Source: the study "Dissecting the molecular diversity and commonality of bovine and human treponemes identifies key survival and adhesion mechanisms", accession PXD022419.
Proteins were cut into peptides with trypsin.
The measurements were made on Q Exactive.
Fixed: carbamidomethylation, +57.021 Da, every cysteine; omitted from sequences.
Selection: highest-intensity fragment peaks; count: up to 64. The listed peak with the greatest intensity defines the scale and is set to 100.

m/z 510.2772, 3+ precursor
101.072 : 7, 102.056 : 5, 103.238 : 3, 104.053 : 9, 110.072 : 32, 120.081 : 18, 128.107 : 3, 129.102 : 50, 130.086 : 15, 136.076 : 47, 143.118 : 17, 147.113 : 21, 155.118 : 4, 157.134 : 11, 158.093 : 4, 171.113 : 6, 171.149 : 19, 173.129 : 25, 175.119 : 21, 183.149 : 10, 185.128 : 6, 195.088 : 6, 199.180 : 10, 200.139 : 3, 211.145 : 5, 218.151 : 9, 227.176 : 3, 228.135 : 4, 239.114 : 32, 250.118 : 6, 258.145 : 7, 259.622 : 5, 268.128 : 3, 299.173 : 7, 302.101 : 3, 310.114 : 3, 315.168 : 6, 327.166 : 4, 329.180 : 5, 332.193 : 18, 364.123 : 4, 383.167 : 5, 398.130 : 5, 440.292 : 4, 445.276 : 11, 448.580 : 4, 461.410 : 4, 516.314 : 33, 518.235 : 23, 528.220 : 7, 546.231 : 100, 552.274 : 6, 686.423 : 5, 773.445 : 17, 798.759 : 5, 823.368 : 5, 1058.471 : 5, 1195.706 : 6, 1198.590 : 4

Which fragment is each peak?
147.11: y1+ +K, 218.15: y2+ +A, 332.19: y3+ +N, 445.28: y4+ +L, 516.31: y5+ +A, 686.42: y7+ +GI, 773.45: y8+ +S, 239.11: b2+ +TH, 383.17: b4+ +SG, 546.23: b5+ +Y, 129.10: y1-H2O+, 130.09: y1-NH3+, 200.14: y2-H2O+, 315.17: y3-NH3+, 528.22: b5-H2O+, 518.24: a5+, 143.12: GI-CO internal, 157.13: IA-CO internal, 171.11: GI internal, 183.15: PL-CO internal, 185.13: IA internal, 211.15: PL internal, 228.14: LN internal, 258.15: LSG internal, 299.17: ALN internal, 329.18: SGIA internal, 110.07: imm H, 136.08: imm Y

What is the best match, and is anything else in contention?
THSGYPLSGIALNAK
How sure: confident, 99%

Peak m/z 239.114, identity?
m/z 239.114 is identified as b2+, representing the first 2 residues (TH), charge 1+.

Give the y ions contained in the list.
y1, y2, y3, y4, y5, y7 and y8.

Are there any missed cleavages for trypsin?
No missed sites.